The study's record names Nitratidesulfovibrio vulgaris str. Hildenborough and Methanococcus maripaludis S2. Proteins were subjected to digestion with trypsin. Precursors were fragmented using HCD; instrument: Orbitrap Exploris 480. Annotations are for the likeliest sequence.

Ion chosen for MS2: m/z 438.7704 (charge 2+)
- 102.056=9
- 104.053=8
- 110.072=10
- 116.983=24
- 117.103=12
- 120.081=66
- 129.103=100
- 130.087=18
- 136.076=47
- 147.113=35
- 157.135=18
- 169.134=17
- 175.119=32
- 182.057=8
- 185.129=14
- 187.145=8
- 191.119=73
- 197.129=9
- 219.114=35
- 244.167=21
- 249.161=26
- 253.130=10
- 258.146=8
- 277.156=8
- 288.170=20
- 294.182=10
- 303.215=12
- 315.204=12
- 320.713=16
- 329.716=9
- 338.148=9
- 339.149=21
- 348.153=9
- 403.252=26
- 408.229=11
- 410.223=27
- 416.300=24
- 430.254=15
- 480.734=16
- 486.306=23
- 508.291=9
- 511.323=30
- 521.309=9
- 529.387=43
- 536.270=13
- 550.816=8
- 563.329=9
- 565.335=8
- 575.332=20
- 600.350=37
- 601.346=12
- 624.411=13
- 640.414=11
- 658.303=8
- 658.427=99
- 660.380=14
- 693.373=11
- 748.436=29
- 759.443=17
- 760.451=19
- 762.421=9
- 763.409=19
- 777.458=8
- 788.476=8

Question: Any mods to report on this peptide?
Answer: Modifications to report: none.

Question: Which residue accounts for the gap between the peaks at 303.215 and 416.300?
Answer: The observed gap, 113.085, agrees with the residue mass of leucine or isoleucine (L/I), 113.084.

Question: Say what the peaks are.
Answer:
658.427,y5
191.119,a2
120.081,immonium F
529.387,y4
219.114,b2
175.119,y1
403.252,y6++
416.300,y3
320.713,y5-H2O++
430.254,precursor-NH3++
303.215,y2
640.414,y5-H2O
348.153,b3
329.716,y5++
102.056,immonium E
788.476,y6-NH3

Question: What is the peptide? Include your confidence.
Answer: AFEILKR, very high